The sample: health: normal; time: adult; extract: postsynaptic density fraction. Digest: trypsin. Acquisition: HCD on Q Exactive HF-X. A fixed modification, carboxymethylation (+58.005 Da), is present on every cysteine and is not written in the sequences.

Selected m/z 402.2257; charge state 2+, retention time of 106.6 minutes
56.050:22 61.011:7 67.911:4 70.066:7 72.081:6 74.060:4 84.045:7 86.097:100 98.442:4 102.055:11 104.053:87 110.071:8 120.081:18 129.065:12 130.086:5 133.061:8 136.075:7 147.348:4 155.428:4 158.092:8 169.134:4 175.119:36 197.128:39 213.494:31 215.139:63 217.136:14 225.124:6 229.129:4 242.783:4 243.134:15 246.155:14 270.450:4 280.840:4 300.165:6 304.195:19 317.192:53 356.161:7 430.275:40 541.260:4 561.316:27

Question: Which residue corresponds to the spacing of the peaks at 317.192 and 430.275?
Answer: The residue matching the gap of 113.083 is leucine or isoleucine (L/I), residue mass 113.084.

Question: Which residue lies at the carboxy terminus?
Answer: Arginine, written R.

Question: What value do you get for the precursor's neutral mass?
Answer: 802.437 Da, the result of (m/z minus 1.00728) times 2.

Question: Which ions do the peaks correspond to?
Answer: y1 +R at 175.119 | y2 +A at 246.155 | y3 +A at 317.192 | y4 +L at 430.275 | y5 +M at 561.316 | b2 +EI at 243.134 | y1-NH3 at 158.092 | y2-NH3 at 229.129 | y3-NH3 at 300.165 | b2-H2O at 225.124 | b3-H2O at 356.161 | a1 at 102.055 | a2 at 215.139 | immonium E-H2O at 84.045 | immonium L/I at 86.097 | immonium M at 104.053

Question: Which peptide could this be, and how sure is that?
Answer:
1. EIMLAAR (0.99)

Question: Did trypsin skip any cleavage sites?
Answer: None.

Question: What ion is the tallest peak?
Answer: The ion immonium L/I accounts for m/z 86.097: the immonium ion of leucine or isoleucine.